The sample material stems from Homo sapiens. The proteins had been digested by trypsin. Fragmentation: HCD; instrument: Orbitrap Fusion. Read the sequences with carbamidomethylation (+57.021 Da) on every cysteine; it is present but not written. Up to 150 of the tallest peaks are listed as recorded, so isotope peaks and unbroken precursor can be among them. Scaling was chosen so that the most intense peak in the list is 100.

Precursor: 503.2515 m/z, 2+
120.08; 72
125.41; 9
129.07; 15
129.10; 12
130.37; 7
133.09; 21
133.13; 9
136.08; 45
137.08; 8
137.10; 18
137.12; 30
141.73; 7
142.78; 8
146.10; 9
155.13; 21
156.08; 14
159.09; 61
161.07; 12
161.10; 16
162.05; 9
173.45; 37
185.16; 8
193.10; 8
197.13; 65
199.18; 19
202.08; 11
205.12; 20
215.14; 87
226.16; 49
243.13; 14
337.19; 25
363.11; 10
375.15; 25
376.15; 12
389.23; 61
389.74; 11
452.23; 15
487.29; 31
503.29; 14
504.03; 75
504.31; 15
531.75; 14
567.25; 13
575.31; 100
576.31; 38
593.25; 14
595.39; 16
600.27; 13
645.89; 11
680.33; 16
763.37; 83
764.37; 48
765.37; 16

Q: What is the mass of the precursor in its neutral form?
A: With 1.00728 as the proton mass, (m/z − 1.00728) × 2 = 1004.488 Da.

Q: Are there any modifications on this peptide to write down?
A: Yes. Mods: a heavy SILAC label on K8.

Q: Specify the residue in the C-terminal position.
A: K = lysine.

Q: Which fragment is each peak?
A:
- 155.13: y1 +K(+8.01)
- 226.16: y2 +A
- 389.23: y3 +Y
- 575.31: y4 +W
- 763.37: y6 +GM
- 243.13: b2 +EI
- 137.12: y1-H2O
- 215.14: a2
- 375.15: int. GMW
- 136.08: Imm-Y
- 159.09: Imm-W
- 137.08: Imm-Y M+1
- 576.31: y4 M+1
- 764.37: y6 M+1
- 765.37: y6 M+2

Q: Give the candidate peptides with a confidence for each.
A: EIGMWYAK(+8.01) 99%